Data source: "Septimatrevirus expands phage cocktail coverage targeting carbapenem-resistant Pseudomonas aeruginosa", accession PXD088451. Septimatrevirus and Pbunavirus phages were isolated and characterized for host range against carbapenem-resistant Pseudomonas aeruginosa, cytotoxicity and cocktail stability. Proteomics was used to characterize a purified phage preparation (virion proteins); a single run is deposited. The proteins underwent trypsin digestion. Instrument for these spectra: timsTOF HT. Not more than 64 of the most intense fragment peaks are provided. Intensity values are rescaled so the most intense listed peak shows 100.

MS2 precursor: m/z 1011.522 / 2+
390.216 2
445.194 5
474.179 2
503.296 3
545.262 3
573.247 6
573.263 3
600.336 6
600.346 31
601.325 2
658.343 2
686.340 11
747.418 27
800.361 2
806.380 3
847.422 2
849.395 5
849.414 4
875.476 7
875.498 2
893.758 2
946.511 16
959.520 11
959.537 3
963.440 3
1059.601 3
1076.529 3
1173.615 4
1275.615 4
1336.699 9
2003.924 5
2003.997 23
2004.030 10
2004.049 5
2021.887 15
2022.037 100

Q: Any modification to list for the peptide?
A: No reportable modification.

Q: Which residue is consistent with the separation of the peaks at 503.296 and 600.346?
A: A difference of 97.050 is observed; it matches proline (P), residue mass 97.053.

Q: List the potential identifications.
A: VSEEGAIYNLAQFPISQR
Confidence: almost certain, 99%
Also possible: nothing close

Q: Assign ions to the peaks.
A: 390.22 = y3, 445.19 = b4, 503.30 = y4, 573.25 = b6, 600.35 = y5, 658.34 = a7, 686.34 = b7, 747.42 = y6, 849.40 = b8, 875.48 = y7, 946.51 = y8, 963.44 = b9, 1059.60 = y9, 1076.53 = b10, 1275.62 = b12, 1336.70 = y11, 2022.04 = p

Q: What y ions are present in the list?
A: y3, y4, y5, y6, y7, y8, y9 and y11.

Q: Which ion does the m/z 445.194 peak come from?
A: m/z 445.194 is due to b4, that is, the first 4 residues (VSEE), charge 1+.

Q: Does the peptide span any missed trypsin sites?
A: Count: 0.

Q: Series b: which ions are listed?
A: b4, b6, b7, b8, b9, b10 and b12.